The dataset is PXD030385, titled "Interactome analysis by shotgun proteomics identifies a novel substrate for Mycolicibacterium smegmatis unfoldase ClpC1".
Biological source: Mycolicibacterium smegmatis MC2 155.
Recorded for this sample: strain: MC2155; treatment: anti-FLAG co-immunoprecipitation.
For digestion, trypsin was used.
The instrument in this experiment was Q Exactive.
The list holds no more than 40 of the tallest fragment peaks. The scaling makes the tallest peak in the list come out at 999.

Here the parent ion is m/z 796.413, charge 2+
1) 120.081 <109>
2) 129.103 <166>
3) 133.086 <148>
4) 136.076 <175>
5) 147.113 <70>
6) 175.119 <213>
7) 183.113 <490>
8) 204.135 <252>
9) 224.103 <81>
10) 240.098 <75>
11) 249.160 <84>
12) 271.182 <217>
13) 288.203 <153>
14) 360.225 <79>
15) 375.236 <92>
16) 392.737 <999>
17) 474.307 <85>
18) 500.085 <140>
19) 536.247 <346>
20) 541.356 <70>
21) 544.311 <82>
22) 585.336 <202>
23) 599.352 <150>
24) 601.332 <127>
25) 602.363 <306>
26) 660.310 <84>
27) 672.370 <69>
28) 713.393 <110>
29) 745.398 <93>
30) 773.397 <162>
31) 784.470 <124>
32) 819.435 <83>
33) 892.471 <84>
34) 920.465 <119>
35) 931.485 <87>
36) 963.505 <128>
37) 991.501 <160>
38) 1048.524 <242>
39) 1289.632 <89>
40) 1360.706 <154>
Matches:
1. [+27.9949]-RPSGSFIFAGPSGVGK | likely, 65%
Observed mass: 1590.811 Da
Assignments:
147.113  y1
204.135  y2
360.225  y4
544.311  y6
601.332  y7
672.370  y8
819.435  y9
660.310  b6
773.397  b7
920.465  b8
991.501  b9
1048.524  b10
1289.632  b13
129.103  y1-18
745.398  a7
892.471  a8
963.505  a9
120.081  immonium F